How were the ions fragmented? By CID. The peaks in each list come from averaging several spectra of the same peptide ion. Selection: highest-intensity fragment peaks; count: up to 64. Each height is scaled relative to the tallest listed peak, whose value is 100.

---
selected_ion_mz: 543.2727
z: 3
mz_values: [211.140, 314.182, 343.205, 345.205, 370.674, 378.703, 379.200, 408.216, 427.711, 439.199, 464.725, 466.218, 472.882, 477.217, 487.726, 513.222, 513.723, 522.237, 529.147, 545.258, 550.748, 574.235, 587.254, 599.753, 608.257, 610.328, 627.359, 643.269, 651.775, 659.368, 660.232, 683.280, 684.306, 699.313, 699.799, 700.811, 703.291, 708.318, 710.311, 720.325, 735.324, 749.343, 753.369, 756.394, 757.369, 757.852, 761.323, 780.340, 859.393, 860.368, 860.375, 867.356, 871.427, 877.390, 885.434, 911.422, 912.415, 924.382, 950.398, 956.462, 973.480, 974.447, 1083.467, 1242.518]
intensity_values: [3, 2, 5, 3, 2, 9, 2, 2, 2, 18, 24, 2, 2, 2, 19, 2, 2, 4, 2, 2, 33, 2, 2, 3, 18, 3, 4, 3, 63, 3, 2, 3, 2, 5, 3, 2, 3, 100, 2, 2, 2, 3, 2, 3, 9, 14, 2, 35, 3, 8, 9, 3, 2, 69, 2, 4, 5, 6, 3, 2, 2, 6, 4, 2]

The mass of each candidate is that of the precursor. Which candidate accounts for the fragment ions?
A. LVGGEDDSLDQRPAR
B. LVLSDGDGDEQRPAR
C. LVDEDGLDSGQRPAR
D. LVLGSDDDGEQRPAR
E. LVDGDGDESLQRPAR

Candidate B. Series b and y, matched ions: 5 for A, 14 for B, 5 for C, 10 for D and 5 for E.

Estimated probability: 99%
Peak labels:
708.318,y13(2+)
651.775,y12(2+)
550.748,y10(2+)
464.725,y8(2+)
608.257,y11(2+)
757.852,y14(2+)
378.703,y6(2+)
757.369,b8
343.205,y3
699.313,y13-H2O(2+)
912.415,y8-NH3+i
522.237,y9(2+)
911.422,y8-NH3
1083.467,y10-NH3
627.359,y5
599.753,y11-NH3(2+)
749.343,y14-NH3(2+)
643.269,y12-NH3(2+)
610.328,y5-NH3
756.394,y6
699.799,y13-NH3(2+)
379.200,y6(2+)+i
314.182,y5(2+)
513.723,y9-NH3(2+)
871.427,y7